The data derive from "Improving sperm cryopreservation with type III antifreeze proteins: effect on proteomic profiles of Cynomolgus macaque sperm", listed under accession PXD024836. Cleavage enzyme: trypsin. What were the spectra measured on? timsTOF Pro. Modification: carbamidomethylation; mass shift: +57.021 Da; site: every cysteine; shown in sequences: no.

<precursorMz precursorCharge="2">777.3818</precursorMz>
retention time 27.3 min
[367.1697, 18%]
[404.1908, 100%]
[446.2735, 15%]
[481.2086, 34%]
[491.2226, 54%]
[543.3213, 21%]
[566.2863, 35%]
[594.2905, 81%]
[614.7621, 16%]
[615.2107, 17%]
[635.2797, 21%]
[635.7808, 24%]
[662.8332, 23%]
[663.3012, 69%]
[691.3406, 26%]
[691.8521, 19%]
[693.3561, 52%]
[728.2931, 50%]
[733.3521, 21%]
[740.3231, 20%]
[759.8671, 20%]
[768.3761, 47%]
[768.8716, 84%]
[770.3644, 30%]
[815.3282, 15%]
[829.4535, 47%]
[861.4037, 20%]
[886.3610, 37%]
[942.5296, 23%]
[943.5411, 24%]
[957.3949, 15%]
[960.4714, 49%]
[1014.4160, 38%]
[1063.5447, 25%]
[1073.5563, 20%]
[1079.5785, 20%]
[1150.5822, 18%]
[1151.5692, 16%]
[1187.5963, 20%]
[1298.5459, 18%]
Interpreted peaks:
b4 367.1697
y3 404.1908
b5 481.2086
y4 491.2226
b6 594.2905
y11²⁺ 662.8332
y12²⁺ 691.3406
b7 693.3561
y6 733.3521
p-H2O²⁺ 768.3761
p-NH3²⁺ 768.8716
y7 861.4037
y8 960.4714
b10 1063.5447
y9 1073.5563
b11 1150.5822
y10 1187.5963
Peptide: ATGHNIVQELSPCK 0.99
PTMs: only the fixed ones
Calculated mass: 1552.7668 Da
Intensity explained: 53%
Backbone bonds with an ion: 9 of 13
Measured neutral mass: 1552.749 Da
Specificity: one end was not made by the enzyme